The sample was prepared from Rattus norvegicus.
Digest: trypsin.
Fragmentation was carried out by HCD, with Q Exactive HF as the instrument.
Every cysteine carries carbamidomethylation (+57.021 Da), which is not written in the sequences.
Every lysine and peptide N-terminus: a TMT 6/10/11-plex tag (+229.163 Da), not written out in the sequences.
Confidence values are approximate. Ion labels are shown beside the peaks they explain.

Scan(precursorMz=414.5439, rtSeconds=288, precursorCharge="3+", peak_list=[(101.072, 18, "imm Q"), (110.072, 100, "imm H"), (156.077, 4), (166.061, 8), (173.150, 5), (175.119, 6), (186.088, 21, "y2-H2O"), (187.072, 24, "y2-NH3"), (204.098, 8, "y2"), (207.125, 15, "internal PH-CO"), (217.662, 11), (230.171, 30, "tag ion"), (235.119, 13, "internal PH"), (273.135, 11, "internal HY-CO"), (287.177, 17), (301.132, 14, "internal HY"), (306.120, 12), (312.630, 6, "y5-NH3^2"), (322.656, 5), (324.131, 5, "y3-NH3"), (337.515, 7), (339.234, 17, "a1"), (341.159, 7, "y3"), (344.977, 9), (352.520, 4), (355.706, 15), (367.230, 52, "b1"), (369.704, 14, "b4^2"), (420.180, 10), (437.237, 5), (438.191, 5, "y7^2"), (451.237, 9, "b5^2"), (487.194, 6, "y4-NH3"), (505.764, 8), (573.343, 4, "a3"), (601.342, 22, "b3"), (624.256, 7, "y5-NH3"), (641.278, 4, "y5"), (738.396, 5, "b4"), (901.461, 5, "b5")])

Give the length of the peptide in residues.
Residues: 8.

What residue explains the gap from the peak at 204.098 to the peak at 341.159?
Taking the difference yields 137.061, in agreement with histidine (H), residue mass 137.059.

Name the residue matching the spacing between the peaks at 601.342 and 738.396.
Observed 137.054, residue mass 137.059, matched to histidine (H).

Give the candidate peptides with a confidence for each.
1. HPHHYHQG, probability 99%

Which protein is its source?
Pre-B-cell leukemia transcription factor-interacting protein 1 (Pbxip1, A2VD12), residues 715 to 722.

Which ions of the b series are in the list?
b1, b3, b4 and b5.

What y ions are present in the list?
y2, y3, y5 and y7.